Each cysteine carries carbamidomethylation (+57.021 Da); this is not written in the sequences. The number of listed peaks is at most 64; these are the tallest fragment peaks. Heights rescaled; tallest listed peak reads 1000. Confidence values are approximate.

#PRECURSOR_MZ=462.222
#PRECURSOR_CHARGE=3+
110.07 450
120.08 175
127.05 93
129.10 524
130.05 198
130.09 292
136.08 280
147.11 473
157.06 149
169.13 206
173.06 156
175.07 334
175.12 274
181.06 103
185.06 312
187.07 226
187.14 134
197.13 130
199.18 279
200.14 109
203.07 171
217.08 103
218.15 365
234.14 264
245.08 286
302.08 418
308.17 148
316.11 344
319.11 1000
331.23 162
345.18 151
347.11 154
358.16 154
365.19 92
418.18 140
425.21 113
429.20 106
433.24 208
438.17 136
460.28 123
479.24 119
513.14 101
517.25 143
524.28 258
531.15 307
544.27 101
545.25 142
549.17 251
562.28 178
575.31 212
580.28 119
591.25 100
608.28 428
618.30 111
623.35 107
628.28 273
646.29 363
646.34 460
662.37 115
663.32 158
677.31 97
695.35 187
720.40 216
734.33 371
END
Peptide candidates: {"GIHGNEMADELAK": "99%"}
Formula: C57H93N17O21S
Calculated monoisotopic mass: 1383.6453 Da
Cleavages seen: 10 of 12
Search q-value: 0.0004
Neutral mass: 1383.644 Da
Order taken from the database: G1-H3
Ions assigned:
| m/z | ion |
|---|---|
| 110.07 | immonium H |
| 129.10 | y1-H2O |
| 130.09 | y1-NH3 |
| 147.11 | y1 |
| 200.14 | y2-H2O |
| 218.15 | y2 |
| 308.17 | b3 |
| 316.11 | int ADE |
| 331.23 | y3 |
| 358.16 | int DEL |
| 365.19 | b4 |
| 429.20 | int ADEL |
| 438.17 | int HGNE |
| 460.28 | y4 |
| 479.24 | b5 |
| 575.31 | y5 |
| 580.28 | a6 |
| 591.25 | b6-NH3 |
| 608.28 | b6 |
| 646.34 | y6 |

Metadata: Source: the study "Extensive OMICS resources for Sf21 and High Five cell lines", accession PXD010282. Organisms in this study: Spodoptera frugiperda and Trichoplusia ni. Sample details: strain: Sf21; material: cells; extract: tryptic peptides, high pH reversed-phase prefractionated; method: MaxQuant Andromeda peak list, HCD FTMS. Proteins were digested with trypsin. Fragments with a clear isotope pattern were recalculated as singly charged ions.